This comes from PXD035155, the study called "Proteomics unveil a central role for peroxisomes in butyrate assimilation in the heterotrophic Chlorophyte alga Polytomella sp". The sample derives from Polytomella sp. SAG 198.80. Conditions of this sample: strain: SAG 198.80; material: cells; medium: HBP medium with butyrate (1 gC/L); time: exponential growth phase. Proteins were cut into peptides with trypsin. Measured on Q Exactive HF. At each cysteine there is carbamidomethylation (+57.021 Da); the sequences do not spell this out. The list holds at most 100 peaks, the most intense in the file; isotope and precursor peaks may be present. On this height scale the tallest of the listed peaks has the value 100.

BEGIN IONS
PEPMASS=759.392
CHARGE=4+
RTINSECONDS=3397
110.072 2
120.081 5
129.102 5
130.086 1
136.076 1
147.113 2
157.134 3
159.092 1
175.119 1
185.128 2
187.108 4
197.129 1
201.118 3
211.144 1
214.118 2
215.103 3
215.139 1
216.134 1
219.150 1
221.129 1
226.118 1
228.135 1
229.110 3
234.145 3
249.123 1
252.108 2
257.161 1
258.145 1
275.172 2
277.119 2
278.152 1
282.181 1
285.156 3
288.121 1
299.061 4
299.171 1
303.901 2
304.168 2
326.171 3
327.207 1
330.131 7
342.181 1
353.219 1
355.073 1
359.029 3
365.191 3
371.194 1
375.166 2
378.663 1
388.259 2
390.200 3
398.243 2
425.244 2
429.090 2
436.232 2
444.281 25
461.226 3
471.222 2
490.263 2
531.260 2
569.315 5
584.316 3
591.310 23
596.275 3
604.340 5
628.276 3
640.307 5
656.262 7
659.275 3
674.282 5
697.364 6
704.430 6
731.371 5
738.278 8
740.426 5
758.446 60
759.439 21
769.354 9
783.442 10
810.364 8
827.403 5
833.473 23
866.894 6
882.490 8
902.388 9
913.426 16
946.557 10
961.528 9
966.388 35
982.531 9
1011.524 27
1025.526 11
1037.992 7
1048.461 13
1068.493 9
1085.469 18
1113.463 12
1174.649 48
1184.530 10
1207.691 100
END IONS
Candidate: KDMTDM[Oxidation]LDFAALHNIKPMIELFPLSK
Est. probability: 70%
Could also be: KDM[Oxidation]TDMLDFAALHNIKPMIELFPLSK, probability 25%
Peak identities (top candidate): 110.072 = Imm-H; 120.081 = Imm-F; 129.102 = y1-H2O; 130.086 = y1-NH3; 147.113 = y1; 216.134 = a2; 226.118 = b2-H2O; 234.145 = y2; 342.181 = PMI internal; 365.191 = LHN internal; 375.166 = b3; 390.200 = ELF internal; 436.232 = ALHN internal; 444.281 = y4; 471.222 = PMIE internal; 628.276 = b11++; 674.282 = b6-CH4SO; 704.430 = y6; 738.278 = b6; 810.364 = b14++; 833.473 = y7; 866.894 = b15++; 902.388 = b8-CH4SO; 946.557 = y8; 966.388 = b8; 1085.469 = a9; 1113.463 = b9; 1174.649 = y10